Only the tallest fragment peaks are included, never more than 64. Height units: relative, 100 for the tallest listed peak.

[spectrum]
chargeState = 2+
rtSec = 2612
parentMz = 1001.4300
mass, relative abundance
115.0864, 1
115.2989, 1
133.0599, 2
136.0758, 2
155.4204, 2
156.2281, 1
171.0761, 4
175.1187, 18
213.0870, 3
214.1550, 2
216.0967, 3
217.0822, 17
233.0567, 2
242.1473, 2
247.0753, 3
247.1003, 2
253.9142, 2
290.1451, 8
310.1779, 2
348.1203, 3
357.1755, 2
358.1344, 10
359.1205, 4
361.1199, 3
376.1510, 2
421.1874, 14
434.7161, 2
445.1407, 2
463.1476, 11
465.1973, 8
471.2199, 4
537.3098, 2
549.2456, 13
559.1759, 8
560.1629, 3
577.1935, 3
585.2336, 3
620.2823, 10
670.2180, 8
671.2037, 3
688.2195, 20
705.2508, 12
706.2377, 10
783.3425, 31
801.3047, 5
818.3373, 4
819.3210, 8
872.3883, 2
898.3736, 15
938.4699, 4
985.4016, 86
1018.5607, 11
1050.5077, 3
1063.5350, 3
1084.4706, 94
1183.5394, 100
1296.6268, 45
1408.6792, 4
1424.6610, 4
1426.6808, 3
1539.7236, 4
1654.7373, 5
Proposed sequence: TDMDNQ[+0.9840]IVVSDYAQMDR - 0.85 / TDMDN[+0.9840]QIVVSDYAQMDR - 0.10
The fragments leave the site open.
Mods: deamidation on Q6; Theoretical neutral mass: 2000.8456 Da; Precursor error: -0.1 ppm; Intensity explained: 83%; Source protein: T-complex protein 1 subunit delta (CCT4, P50991); Location: 258-274; Species: Homo sapiens
Fragment assignments (best match): 175.1187 y1, 290.1451 y2, 421.1874 y3, 549.2456 y4, 620.2823 y5, 783.3425 y6, 898.3736 y7, 985.4016 y8, 1084.4706 y9, 1183.5394 y10, 1296.6268 y11, 1539.7236 y13, 1654.7373 y14, 217.0822 b2, 348.1203 b3, 463.1476 b4, 577.1935 b5, 706.2377 b6, 819.3210 b7, 445.1407 b4-H2O, 559.1759 b5-H2O, 560.1629 b5-NH3, 688.2195 b6-H2O, 801.3047 b7-H2O, 247.0753 internal DM, 357.1755 internal NQ[+0.9840]I, 359.1205 internal DNQ[+0.9840], 361.1199 internal MDN, 465.1973 internal VSDY, 136.0758 imm Y

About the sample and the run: Material from Homo sapiens was analysed. The protease used was trypsin. Ions fragmented via HCD.